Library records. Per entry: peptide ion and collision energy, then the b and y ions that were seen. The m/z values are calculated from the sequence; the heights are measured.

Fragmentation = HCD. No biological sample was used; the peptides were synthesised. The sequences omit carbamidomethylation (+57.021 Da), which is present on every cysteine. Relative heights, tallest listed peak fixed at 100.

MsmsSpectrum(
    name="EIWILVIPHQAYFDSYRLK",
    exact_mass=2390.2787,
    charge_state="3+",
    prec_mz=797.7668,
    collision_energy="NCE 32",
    mz=np.array([147.1128, 243.1339, 429.2133, 542.2973, 645.8275, 655.3813, 666.3933, 714.3569, 762.8834, 781.4203, 819.4254, 868.9596, 925.5016, 928.4887, 982.0436, 1075.0833, 1091.5520, 1162.5891, 1290.6477, 1427.7067, 1524.7594, 1637.8435]),
    intensity=np.array([1, 14, 26, 12, 1, 4, 10, 18, 100, 5, 25, 15, 36, 6, 13, 9, 7, 12, 9, 3, 14, 1]),
    ann=["y1+", "b2+", "b3+", "b4+", "y10++", "b5+", "y5+", "y11++", "y12++", "y6+", "y13++", "y14++", "y15++", "y7+", "y16++", "y17++", "y8+", "y9+", "y10+", "y11+", "y12+", "y13+"]
)

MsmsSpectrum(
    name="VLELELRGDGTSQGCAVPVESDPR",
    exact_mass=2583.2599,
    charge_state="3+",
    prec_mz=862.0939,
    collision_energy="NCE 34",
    mz=np.array([175.1190, 213.1598, 272.1717, 342.2024, 400.2009, 455.2864, 474.2307, 485.2536, 584.3290, 592.3195, 603.2733, 635.8355, 697.4131, 702.3417, 728.3755, 799.3945, 853.5142, 898.4629, 910.5356, 944.4343, 969.5000, 1000.9764, 1025.5626, 1065.4977, 1082.5841, 1122.0397, 1129.5306, 1183.6317, 1186.5521, 1186.5610, 1270.6637, 1314.6107, 1398.7223, 1455.7438, 1615.7744, 1686.8115, 1785.8800]),
    intensity=np.array([7, 10, 100, 6, 1, 1, 1, 1, 1, 1, 2, 1, 1, 2, 1, 34, 3, 4, 1, 1, 4, 1, 4, 1, 1, 1, 1, 3, 3, 3, 3, 1, 2, 2, 1, 1, 1]),
    ann=["y1+", "b2+", "y2+", "b3+", "y7++", "b4+", "y4+", "y9++", "b5+", "b11++", "y5+", "b12++", "b6+", "y6+", "b14++", "y7+", "b7+", "y8+", "b8+", "y18++", "y9+", "y19++", "b9+", "y20++", "b10+", "y21++", "y10+", "b11+", "y11+", "y22++", "b12+", "y12+", "b13+", "b14+", "b15+", "b16+", "b17+"]
)

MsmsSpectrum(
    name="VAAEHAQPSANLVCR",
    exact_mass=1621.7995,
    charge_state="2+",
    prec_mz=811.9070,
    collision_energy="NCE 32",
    mz=np.array([171.1128, 175.1190, 242.1499, 335.1496, 434.2180, 508.2514, 547.3021, 579.2885, 626.8144, 691.3357, 707.3471, 726.8542, 762.3728, 819.4141, 916.4669, 1044.5255, 1115.5626, 1252.6215]),
    intensity=np.array([5, 3, 3, 3, 3, 17, 2, 23, 19, 3, 19, 3, 7, 5, 100, 32, 46, 8]),
    ann=["b2+", "y1+", "b3+", "y2+", "y3+", "b5+", "y4+", "b6+", "y11++", "y12++", "b7+", "y13++", "y14++", "y7+", "y8+", "y9+", "y10+", "y11+"]
)

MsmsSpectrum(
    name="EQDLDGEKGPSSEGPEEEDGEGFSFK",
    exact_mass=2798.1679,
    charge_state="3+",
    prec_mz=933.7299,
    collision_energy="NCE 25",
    mz=np.array([147.1128, 258.1085, 373.1354, 381.2133, 585.3031, 622.2755, 685.7910, 714.3017, 715.3075, 771.3672, 828.3552, 886.3941, 942.8922, 1006.9396, 1015.4367, 1099.9717, 1144.4794, 1157.4851, 1214.0271, 1271.5406, 1370.5747, 1372.5863, 1427.5962, 1429.6078]),
    intensity=np.array([24, 29, 15, 28, 35, 11, 100, 67, 27, 54, 13, 50, 17, 24, 58, 41, 25, 63, 27, 84, 28, 21, 38, 30]),
    ann=["y1+", "b2+", "b3+", "y3+", "y5+", "b12++", "y12++", "y13++", "b14++", "y7+", "b16++", "y8+", "y18++", "y19++", "y9+", "y21++", "y10+", "y22++", "y23++", "y24++", "y12+", "b13+", "y13+", "b14+"]
)

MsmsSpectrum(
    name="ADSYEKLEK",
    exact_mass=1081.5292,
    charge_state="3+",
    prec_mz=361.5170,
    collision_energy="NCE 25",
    mz=np.array([147.1128, 187.0713, 259.1708, 274.1034, 276.1554, 323.6921, 389.2395, 405.2238, 448.7398, 506.2533, 517.3344, 646.3770, 694.3043, 807.3883, 809.4404, 896.4724]),
    intensity=np.array([31, 27, 1, 2, 11, 2, 17, 37, 100, 91, 24, 59, 1, 1, 27, 2]),
    ann=["y1+", "b2+", "y4++", "b3+", "y2+", "y5++", "y3+", "y6++", "y7++", "y8++", "y4+", "y5+", "b6+", "b7+", "y6+", "y7+"]
)

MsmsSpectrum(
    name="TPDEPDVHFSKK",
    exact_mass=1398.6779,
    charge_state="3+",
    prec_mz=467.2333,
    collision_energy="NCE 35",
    mz=np.array([147.1128, 199.1077, 275.2078, 314.1347, 323.6872, 362.2398, 373.2214, 430.7349, 443.1772, 446.1958, 479.2613, 509.3082, 543.7825, 601.2960, 627.2935, 646.3671, 649.8224, 655.2570, 745.4355, 754.3254, 860.4625, 957.5153, 1086.5579, 1201.5848]),
    intensity=np.array([38, 19, 10, 18, 38, 17, 65, 5, 15, 3, 100, 53, 9, 30, 2, 26, 16, 10, 12, 5, 8, 30, 3, 2]),
    ann=["y1+", "b2+", "y2+", "b3+", "y5++", "y3+", "y6++", "y7++", "b4+", "b8++", "y8++", "y4+", "y9++", "y10++", "b11++", "y5+", "y11++", "b6+", "y6+", "b7+", "y7+", "y8+", "y9+", "y10+"]
)

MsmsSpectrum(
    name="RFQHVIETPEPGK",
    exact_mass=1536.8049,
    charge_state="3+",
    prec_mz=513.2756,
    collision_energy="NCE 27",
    mz=np.array([147.1128, 204.1343, 264.1448, 285.1508, 301.1870, 304.1768, 314.6687, 334.6850, 379.1900, 391.2270, 430.2296, 432.2354, 435.7320, 455.7483, 485.2662, 506.2722, 527.2824, 553.7957, 554.7985, 569.2943, 619.3198, 628.3301, 667.8462, 668.3627, 691.3591, 696.3569, 757.3727, 781.4468, 870.4567, 910.4894, 969.5251, 1011.5370, 1237.6324]),
    intensity=np.array([6, 5, 4, 65, 73, 1, 3, 100, 1, 33, 1, 10, 5, 37, 3, 33, 32, 2, 4, 82, 39, 23, 1, 26, 1, 3, 43, 7, 59, 5, 5, 7, 1]),
    ann=["y1+", "y2+", "y5++", "b4++", "y3+", "b2+", "y6++", "b5++", "y7++", "b6++", "y4+", "b3+", "y8++", "b7++", "y9++", "b8++", "y5+", "y10++", "b9++", "b4+", "b10++", "y6+", "b11++", "b5+", "y12++", "b12++", "y7+", "b6+", "y8+", "b7+", "y9+", "b8+", "b10+"]
)

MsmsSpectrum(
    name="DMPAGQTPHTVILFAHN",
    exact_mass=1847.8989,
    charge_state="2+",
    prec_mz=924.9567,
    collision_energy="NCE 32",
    mz=np.array([133.0608, 247.0747, 270.1197, 341.1568, 344.1275, 415.1646, 472.1860, 488.2252, 526.2878, 574.8142, 600.2446, 601.3093, 701.2923, 714.3933, 717.8781, 753.3966, 801.9230, 813.4617, 858.9299, 867.4432, 914.5094, 935.4040, 1036.4517, 1051.5684, 1135.5200, 1148.6211, 1248.6041, 1249.6688, 1361.6882]),
    intensity=np.array([5, 20, 100, 37, 16, 5, 9, 26, 7, 8, 5, 24, 6, 15, 13, 5, 75, 9, 6, 6, 14, 7, 7, 8, 9, 57, 11, 13, 5]),
    ann=["y1+", "b2+", "y2+", "y3+", "b3+", "b4+", "b5+", "y4+", "y9++", "y10++", "b6+", "y5+", "b7+", "y6+", "y13++", "y14++", "y15++", "y7+", "b16++", "y16++", "y8+", "b9+", "b10+", "y9+", "b11+", "y10+", "b12+", "y11+", "b13+"]
)

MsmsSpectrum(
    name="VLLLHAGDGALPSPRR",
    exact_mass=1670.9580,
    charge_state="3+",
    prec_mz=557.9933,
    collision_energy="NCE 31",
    mz=np.array([175.1190, 213.1598, 306.6824, 326.2438, 427.2538, 513.2780, 548.7965, 612.3576, 617.3260, 673.8680, 730.4100, 786.9521, 853.5002, 947.5309]),
    intensity=np.array([12, 47, 10, 32, 33, 26, 72, 16, 100, 49, 57, 4, 14, 4]),
    ann=["y1+", "b2+", "y5++", "b3+", "y8++", "y10++", "y11++", "y5+", "y12++", "y13++", "y14++", "y15++", "y8+", "b10+"]
)

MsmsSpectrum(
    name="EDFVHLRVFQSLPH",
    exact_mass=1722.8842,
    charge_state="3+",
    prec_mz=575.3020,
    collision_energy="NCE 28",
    mz=np.array([156.0768, 245.0768, 253.1295, 291.1557, 364.6899, 366.2136, 392.1452, 449.2325, 453.2456, 491.2137, 492.2747, 498.7667, 548.8167, 572.3009, 581.3042, 617.3462, 628.2725, 636.3302, 666.8804, 679.8462, 728.3726, 736.3882, 740.4146, 784.9146, 797.9281, 827.4410, 897.4577, 983.5421, 996.5261, 1096.6262, 1143.5946, 1358.6852, 1471.7692]),
    intensity=np.array([42, 29, 83, 1, 1, 3, 25, 7, 6, 3, 19, 4, 48, 5, 5, 100, 5, 10, 31, 23, 6, 10, 20, 3, 7, 1, 1, 1, 1, 1, 1, 1, 1]),
    ann=["y1+", "b2+", "y2+", "y5++", "y6++", "y3+", "b3+", "b7++", "y4+", "b4+", "y8++", "b8++", "y9++", "b9++", "y5+", "y10++", "b5+", "b10++", "y11++", "b11++", "y6+", "b12++", "y12++", "b13++", "y13++", "y7+", "b7+", "y8+", "b8+", "y9+", "b9+", "b11+", "b12+"]
)

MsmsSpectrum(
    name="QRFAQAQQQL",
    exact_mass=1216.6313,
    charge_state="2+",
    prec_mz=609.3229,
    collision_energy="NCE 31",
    mz=np.array([132.1019, 260.1605, 285.1670, 316.1692, 351.6877, 388.2191, 415.7170, 432.2354, 479.7463, 503.2725, 516.2776, 543.7756, 631.3311, 702.3682, 786.4105, 830.4268, 958.4854, 1086.5439, 1089.5800]),
    intensity=np.array([8, 15, 13, 8, 15, 4, 15, 6, 17, 23, 2, 9, 69, 60, 2, 100, 51, 5, 1]),
    ann=["y1+", "y2+", "b2+", "b5++", "b6++", "y3+", "b7++", "b3+", "b8++", "b4+", "y4+", "b9++", "b5+", "b6+", "y7+", "b7+", "b8+", "b9+", "y9+"]
)

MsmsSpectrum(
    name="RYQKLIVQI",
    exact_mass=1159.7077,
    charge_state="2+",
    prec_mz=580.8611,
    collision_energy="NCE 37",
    mz=np.array([132.1019, 260.1605, 320.1717, 345.2083, 359.2289, 401.7503, 448.2303, 451.2845, 515.3138, 576.3253, 689.4093, 802.4934, 901.5618, 1029.6204]),
    intensity=np.array([18, 24, 10, 50, 5, 22, 47, 9, 7, 61, 100, 97, 64, 8]),
    ann=["y1+", "y2+", "b2+", "b5++", "y3+", "b6++", "b3+", "b7++", "b8++", "b4+", "b5+", "b6+", "b7+", "b8+"]
)

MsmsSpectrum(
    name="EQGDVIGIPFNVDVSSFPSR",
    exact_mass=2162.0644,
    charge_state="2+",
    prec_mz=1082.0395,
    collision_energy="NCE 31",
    mz=np.array([258.1085, 359.2037, 430.1569, 529.2253, 680.3362, 699.3308, 779.4046, 812.4149, 993.5000, 1107.5430, 1351.6641, 1464.7482, 1521.7697, 1634.8536]),
    intensity=np.array([3, 6, 3, 3, 4, 5, 13, 3, 4, 6, 100, 3, 21, 10]),
    ann=["b2+", "y3+", "b4+", "b5+", "y6+", "b7+", "y7+", "b8+", "y9+", "y10+", "y12+", "y13+", "y14+", "y15+"]
)